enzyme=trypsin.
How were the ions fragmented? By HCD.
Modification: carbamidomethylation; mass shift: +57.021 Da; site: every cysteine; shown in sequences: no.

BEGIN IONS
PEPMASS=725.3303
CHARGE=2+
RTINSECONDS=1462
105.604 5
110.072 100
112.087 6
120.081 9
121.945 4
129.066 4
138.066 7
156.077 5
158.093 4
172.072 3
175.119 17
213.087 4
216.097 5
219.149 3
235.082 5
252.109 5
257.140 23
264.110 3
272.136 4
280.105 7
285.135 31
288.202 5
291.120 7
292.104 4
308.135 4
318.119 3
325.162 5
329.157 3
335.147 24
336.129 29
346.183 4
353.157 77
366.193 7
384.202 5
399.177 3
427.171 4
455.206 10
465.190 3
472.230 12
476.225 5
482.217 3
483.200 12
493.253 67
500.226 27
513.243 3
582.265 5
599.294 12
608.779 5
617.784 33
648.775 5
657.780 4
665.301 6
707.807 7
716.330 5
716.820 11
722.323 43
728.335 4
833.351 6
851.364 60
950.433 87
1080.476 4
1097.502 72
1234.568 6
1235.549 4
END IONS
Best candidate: TNHFVEGGDFGNR (0.99)
Modifications: none | Molecular formula: C62H88N20O21 | Mass error: +1.9 ppm | Matched intensity: 88% | Observed mass: 1448.646 Da
Fragment matches:
- 110.072: immonium H
- 112.087: immonium R-NH3
- 120.081: immonium F
- 158.093: y1-NH3
- 172.072: int(GN)
- 175.119: y1
- 216.097: b2
- 252.109: int(NH)
- 257.140: int(HF-CO)
- 272.136: y2-NH3
- 285.135: int(HF)
- 325.162: a3
- 329.157: y3-NH3
- 335.147: b3-H2O
- 336.129: b3-NH3
- 346.183: y3
- 353.157: b3
- 384.202: int(HFV)
- 399.177: int(NHF)
- 472.230: a4
- 476.225: y4-NH3
- 482.217: b4-H2O
- 483.200: b4-NH3
- 493.253: y4
- 500.226: b4
- 513.243: int(HFVE)
- 582.265: b5-NH3
- 599.294: b5
- 608.779: y11-H2O(2+)
- 617.784: y11(2+)
- 665.301: y6
- 716.330: precursor-H2O(2+)
- 716.820: precursor-NH3(2+)
- 722.323: y7
- 728.335: b6
- 833.351: y8-H2O
- 851.364: y8
- 950.433: y9
- 1080.476: y10-NH3
- 1097.502: y10
- 1234.568: y11